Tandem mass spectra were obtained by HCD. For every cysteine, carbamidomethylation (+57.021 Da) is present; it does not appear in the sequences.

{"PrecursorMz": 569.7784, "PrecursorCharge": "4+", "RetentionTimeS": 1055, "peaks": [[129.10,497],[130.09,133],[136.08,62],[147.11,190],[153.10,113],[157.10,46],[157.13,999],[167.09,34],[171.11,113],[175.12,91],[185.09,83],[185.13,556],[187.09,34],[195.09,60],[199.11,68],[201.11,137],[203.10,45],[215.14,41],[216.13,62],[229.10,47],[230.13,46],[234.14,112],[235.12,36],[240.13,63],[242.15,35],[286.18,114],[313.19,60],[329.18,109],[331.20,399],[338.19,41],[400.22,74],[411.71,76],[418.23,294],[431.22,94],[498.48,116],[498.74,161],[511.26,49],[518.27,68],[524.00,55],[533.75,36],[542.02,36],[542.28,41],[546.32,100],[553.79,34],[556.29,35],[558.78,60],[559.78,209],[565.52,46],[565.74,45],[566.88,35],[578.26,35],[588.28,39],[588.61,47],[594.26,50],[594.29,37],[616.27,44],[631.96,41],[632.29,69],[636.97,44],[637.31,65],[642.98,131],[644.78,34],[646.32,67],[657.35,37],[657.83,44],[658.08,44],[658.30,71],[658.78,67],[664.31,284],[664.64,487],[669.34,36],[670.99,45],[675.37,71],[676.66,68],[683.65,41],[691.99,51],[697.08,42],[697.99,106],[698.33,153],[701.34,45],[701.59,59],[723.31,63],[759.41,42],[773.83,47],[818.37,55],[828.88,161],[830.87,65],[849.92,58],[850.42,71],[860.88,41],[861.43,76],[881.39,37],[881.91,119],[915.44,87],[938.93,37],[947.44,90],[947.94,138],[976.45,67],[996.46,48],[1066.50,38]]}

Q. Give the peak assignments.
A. 147.11 is y1, 234.14 is y2, 331.20 is y3, 418.23 is y4, 546.32 is y5, 675.37 is y6, 338.19 is y6²⁺, 861.43 is y8, 431.22 is y8²⁺, 976.45 is y9, 881.91 is y15²⁺, 588.28 is y15³⁺, 947.44 is y16²⁺, 631.96 is y16³⁺, 664.31 is y17³⁺, 498.48 is y17⁴⁺, 697.99 is y18³⁺, 185.13 is b2, 286.18 is b3, 129.10 is y1-H2O, 130.09 is y1-NH3, 216.13 is y2-H2O, 313.19 is y3-H2O, 157.10 is y3-H2O²⁺, 400.22 is y4-H2O, 201.11 is y4-NH3²⁺, 657.35 is y6-H2O, 329.18 is y6-H2O²⁺, 849.92 is y15-CH4SO²⁺, 915.44 is y16-CH4SO²⁺, 938.93 is y16-NH3²⁺, 157.13 is a2, 565.52 is precursor-NH3⁴⁺, 171.11 is int(TP-CO), 185.09 is int(SP), 199.11 is int(TP), 215.14 is int(IT), 229.10 is int(PM), 498.74 is y17⁴⁺ 13C, 588.61 is y15³⁺ 13C, 632.29 is y16³⁺ 13C, 664.64 is y17³⁺ 13C, 698.33 is y18³⁺ 13C, 850.42 is y15-CH4SO²⁺ 13C, 947.94 is y16²⁺ 13C

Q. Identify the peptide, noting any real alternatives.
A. AITPMKRPM(ox)EEDGEEKSPSK (prob. 85%); alternatively AITPM(ox)KRPMEEDGEEKSPSK (prob. 10%)